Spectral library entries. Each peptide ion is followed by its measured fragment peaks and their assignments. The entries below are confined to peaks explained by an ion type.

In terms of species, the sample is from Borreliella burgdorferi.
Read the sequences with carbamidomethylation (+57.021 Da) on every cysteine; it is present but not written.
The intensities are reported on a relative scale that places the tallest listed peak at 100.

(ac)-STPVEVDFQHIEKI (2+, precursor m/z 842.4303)
1453.771;48(y12) 1356.716;35(y11) 1257.650;100(y10) 1239.639;21(y10-H2O) 1128.607;68(y9) 1029.540;65(y8) 1011.525;18(y8-H2O) 914.513;30(y7)
767.445;11(y6) 727.390;34(y12^2) 639.384;42(y5) 540.269;20(int(PVEVD)) 528.222;25(int(DFQH)) 508.289;9(int(HIEK)) 427.221;10(b4) 425.241;14(int(PVEV))
413.196;11(int(FQH)) 389.241;22(y3) 380.195;10(int(HIE)) 371.230;15(y3-H2O) 362.184;9(int(HIE-H2O)) 326.172;79(int(PVE)) 298.178;10(int(TPV)) 280.166;8(int(TPV-H2O))
260.198;29(y2) 120.081;77(immonium F) 110.072;26(immonium H)
Match confidence: high, 99%

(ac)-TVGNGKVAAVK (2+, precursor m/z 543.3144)
487.328;6(y5) 388.259;10(y4) 246.183;12(y2) 243.136;12(b2) 215.141;39(a2) 147.114;55(y1) 130.087;43(y1-NH3) 129.103;100(y1-H2O)
87.056;5(immonium N) 84.082;70(immonium K-NH3)
Match confidence: fairly high, 90%

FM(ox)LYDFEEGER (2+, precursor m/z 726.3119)
1157.516;100(y9) 1044.432;68(y8) 881.368;50(y7) 766.340;50(y6) 694.315;6(p-CH4SO^2) 622.291;5(b5-CH4SO) 619.271;10(y5) 490.228;17(y4)
408.197;15(b3) 361.184;35(y3) 344.199;6(b3-CH4SO) 295.112;51(b2) 287.135;5(y2-NH3) 231.113;19(b2-CH4SO) 175.119;35(y1) 136.076;29(immonium Y)
120.081;54(immonium F) 102.055;11(immonium E)
Match confidence: high, 99%

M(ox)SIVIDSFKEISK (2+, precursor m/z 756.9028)
1365.763;6(y12) 1278.733;12(y11) 1165.649;58(y10) 1147.637;6(y10-H2O) 1066.581;75(y9) 1048.569;7(y9-H2O) 953.496;50(y8) 935.487;5(y8-H2O)
838.469;26(y7) 751.437;7(y6) 724.905;4(p-CH4SO^2) 604.369;15(y5) 583.330;5(y10^2) 492.246;5(int(SFKE)) 478.231;4(int(DSFK)) 476.273;16(y4)
458.261;7(y4-H2O) 447.229;15(b4) 419.234;8(a4) 405.214;4(int(FKE)) 383.230;8(b4-CH4SO) 371.230;6(int(KEI)) 348.160;100(b3) 347.230;7(y3)
330.149;19(b3-H2O) 328.188;4(int(VID)) 320.165;16(a3) 316.151;4(int(IDS)) 298.141;4(int(IDS-H2O)) 284.161;20(b3-CH4SO) 276.171;4(int(FK)) 258.146;4(int(KE))
240.135;5(int(KE-H2O)) 235.075;60(b2) 234.145;21(y2) 229.119;5(int(ID)) 217.064;7(b2-H2O) 216.134;4(y2-H2O) 213.160;8(int(IV)) 207.080;19(a2)
201.123;8(int(SI)) 185.165;11(int(IV-CO)) 183.113;3(int(SI-H2O)) 173.129;4(int(SI-CO)) 171.077;6(b2-CH4SO) 147.113;15(y1) 130.086;9(y1-NH3) 129.102;38(y1-H2O)
120.081;6(immonium F) 102.055;4(immonium E)
Match confidence: high, 99%